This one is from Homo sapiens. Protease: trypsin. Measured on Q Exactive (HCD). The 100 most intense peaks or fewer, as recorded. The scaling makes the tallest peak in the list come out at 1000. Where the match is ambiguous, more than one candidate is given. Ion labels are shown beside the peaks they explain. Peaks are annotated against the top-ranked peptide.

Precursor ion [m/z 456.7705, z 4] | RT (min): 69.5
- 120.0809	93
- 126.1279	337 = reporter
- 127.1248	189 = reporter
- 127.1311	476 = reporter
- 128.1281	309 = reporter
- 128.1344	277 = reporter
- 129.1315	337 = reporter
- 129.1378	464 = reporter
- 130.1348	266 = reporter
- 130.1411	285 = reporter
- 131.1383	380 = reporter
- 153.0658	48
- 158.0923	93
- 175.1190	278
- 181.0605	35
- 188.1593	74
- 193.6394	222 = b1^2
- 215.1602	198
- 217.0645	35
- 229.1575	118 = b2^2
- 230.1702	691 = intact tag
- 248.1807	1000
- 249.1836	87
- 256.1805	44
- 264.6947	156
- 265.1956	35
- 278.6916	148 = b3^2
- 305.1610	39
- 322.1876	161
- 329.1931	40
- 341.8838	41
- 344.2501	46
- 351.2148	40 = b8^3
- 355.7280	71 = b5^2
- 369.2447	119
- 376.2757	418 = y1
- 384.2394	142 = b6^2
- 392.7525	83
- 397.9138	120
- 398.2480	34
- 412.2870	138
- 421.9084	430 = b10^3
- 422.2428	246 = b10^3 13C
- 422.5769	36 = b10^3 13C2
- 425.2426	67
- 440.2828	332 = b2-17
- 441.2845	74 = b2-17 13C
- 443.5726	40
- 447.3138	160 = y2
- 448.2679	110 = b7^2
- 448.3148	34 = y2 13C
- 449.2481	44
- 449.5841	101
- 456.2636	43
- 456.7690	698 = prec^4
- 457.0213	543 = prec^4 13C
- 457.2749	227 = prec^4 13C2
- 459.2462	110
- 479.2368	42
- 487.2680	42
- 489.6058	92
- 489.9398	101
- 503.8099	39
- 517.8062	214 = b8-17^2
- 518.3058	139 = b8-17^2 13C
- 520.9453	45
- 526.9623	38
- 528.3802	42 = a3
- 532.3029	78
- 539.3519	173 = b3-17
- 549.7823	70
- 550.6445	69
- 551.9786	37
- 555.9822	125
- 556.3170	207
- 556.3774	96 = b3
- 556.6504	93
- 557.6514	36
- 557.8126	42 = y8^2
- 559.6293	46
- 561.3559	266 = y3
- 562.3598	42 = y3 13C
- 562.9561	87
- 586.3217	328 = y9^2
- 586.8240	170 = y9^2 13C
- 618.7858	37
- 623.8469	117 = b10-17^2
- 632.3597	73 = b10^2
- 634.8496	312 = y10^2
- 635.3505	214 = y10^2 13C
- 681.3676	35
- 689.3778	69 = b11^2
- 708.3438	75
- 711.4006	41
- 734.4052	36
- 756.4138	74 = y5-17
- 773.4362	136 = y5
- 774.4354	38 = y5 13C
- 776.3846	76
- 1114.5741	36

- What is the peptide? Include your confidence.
  [+229.1629]-RAVPGGQRPDNAK[+229.1629] (99%)

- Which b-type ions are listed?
  b1, b2, b3, b5, b6, b7, b8, b10 and b11.

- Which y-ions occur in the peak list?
  y1, y2, y3, y5, y8, y9 and y10.